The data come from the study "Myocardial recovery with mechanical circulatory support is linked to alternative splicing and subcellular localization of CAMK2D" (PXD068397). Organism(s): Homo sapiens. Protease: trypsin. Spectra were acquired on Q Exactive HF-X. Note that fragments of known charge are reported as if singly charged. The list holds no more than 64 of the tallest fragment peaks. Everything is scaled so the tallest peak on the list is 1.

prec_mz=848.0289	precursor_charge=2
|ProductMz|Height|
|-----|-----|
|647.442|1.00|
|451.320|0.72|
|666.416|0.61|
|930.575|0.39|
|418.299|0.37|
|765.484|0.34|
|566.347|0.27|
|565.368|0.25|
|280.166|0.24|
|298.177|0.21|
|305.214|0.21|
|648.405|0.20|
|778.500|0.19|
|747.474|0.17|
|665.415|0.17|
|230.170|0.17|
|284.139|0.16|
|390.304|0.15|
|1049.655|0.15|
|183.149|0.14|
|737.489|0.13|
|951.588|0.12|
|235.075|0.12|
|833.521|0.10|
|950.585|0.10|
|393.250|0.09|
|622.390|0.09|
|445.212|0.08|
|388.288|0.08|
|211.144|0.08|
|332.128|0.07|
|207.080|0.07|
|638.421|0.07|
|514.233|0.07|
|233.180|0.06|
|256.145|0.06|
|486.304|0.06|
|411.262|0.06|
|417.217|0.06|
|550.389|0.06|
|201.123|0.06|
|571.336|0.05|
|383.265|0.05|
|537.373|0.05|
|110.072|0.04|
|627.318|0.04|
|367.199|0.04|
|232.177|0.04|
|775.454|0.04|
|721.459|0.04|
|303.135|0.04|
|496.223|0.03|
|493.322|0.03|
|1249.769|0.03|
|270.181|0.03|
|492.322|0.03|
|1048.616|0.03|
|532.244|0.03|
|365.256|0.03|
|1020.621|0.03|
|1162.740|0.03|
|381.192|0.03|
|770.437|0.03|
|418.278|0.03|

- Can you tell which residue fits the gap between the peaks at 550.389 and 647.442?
  The residue mass of proline (P) is 97.053, which matches the gap of 97.053.

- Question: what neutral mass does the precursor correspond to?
  Computed: 1694.043 Da. Method: (m/z − 1.00728) × 2.

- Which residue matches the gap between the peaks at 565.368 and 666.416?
  The interval measures 101.048 and matches threonine (T), residue mass 101.048.

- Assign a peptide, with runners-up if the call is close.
  [+304.2071]-LFTVPWPVK[+304.2071], confident, 99%

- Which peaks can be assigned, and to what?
  201.123 is internal TV, 256.145 is internal PW-CO, 280.166 is internal TVP-H2O, 284.139 is internal PW, 298.177 is internal TVP, 305.214 is tag ion, 381.192 is internal PWP, 390.304 is a1, 418.299 is b1, 451.320 is y1, 537.373 is a2, 550.389 is y2, 565.368 is b2, 638.421 is a3, 647.442 is y3, 648.405 is b3-H2O, 666.416 is b3, 737.489 is a4, 747.474 is b4-H2O, 765.484 is b4, 833.521 is y4, 930.575 is y5, 1020.621 is a6, 1048.616 is b6

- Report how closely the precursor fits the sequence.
  The mass error is +0.9 ppm, as the calculated m/z is 848.0281.

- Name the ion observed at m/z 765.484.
  Ion: b4. m/z: 765.484. Corresponds to the first 4 residues (LFTV), charge 1+.

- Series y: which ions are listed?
  y1, y2, y3, y4 and y5.

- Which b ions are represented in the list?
  b1, b2, b3, b4 and b6.